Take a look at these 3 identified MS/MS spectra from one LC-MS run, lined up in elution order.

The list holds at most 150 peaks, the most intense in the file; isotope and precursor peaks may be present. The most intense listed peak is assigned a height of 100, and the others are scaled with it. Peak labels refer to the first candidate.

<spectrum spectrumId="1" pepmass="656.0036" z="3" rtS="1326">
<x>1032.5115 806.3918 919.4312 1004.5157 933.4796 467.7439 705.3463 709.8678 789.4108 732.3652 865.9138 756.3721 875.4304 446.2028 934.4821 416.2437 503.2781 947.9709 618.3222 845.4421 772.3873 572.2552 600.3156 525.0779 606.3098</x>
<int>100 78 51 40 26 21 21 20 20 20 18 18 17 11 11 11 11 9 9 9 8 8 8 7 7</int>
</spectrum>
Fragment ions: y4 at 416.2437, y9^2+ at 467.7439, y5 at 503.2781, y6 at 618.3222, y7 at 705.3463, b13^2+ at 732.3652, b7 at 756.3721, y14-17^2+ at 789.4108, y8 at 806.3918, b16-18^2+ at 865.9138, b8 at 919.4312, y17^2+ at 947.9709, a9 at 1004.5157, b9 at 1032.5115
Possible peptides:
- AGDQIRDYIKTSDSPTAK - good, 90%
Share of listed intensity explained: 76% | Observed mass: 1964.989 Da

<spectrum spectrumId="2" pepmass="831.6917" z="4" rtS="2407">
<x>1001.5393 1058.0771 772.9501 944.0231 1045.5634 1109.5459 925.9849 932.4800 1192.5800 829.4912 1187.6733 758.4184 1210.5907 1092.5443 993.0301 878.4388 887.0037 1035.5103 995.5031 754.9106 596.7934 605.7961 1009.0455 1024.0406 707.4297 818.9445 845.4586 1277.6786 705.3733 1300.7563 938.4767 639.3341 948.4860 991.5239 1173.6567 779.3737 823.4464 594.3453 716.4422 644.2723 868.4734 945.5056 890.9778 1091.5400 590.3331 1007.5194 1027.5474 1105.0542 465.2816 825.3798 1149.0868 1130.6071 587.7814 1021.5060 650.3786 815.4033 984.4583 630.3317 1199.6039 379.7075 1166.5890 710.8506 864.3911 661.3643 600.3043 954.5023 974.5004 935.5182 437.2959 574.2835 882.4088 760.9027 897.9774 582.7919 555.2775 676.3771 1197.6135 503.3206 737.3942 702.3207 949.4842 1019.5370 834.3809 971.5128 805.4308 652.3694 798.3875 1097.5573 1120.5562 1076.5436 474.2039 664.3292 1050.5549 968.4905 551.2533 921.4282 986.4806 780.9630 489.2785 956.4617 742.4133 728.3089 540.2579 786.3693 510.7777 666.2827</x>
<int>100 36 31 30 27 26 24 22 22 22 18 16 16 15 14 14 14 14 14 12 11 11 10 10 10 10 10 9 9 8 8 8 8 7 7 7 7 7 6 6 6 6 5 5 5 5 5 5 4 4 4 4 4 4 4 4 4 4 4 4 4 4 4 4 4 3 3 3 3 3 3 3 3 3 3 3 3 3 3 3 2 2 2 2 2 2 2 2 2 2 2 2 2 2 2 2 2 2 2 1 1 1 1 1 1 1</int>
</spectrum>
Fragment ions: y5 at 503.3206, b11^2+ at 600.3043, y13-18^2+ at 630.3317, y13^2+ at 639.3341, b13^2+ at 705.3733, y8 at 716.4422, y15^2+ at 737.3942, b14^2+ at 754.9106, b15^2+ at 818.9445, b16^2+ at 868.4734, b17^2+ at 925.9849, b18^2+ at 974.5004, b19^2+ at 1024.0406, y30^3+ at 1027.5474, y12 at 1130.6071, b11 at 1199.6039, y13 at 1277.6786
Possible peptides:
- KDQSPGTRSEIPIVQVDPVFEGLDGGVGSLVK - good, 90%
Share of listed intensity explained: 14% | Observed mass: 3322.738 Da
Further peaks fit a co-eluting peptide: IITHPNFNGNTLDNDIM(+15.99)LIKLSSPATLNSR (4+, m/z 832.19): b4 at 465.2816, y4 at 489.2785, y6 at 661.3643, b6 at 676.3771, y7 at 758.4184, b7 at 823.4464, y9 at 932.4800, y10 at 1045.5634, y11 at 1173.6567

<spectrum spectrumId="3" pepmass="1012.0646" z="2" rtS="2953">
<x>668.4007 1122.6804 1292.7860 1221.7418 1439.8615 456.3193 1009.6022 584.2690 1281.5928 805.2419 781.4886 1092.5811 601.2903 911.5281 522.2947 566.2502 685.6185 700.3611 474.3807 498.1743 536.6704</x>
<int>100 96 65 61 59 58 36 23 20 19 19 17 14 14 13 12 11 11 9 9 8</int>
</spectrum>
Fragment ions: y4 at 456.3193, PDPVL internal at 522.2947, b7-18 at 566.2502, b7 at 584.2690, y6 at 668.4007, y7 at 781.4886, y17^2+ at 911.5281, y9 at 1009.6022, y10 at 1122.6804, y11 at 1221.7418, y12 at 1292.7860, y13 at 1439.8615
Possible peptides:
- GGSPGDLFAVIEVIPDPVLK - good, 90%
Share of listed intensity explained: 83% | Observed mass: 2022.115 Da

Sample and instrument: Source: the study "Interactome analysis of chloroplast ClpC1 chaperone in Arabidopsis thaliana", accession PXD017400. In terms of species, the sample is from Arabidopsis thaliana. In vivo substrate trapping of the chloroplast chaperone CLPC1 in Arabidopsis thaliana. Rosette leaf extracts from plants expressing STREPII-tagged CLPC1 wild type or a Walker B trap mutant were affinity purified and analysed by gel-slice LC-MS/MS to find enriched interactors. Protease for the digest: trypsin. Acquisition instrument: Q Exactive.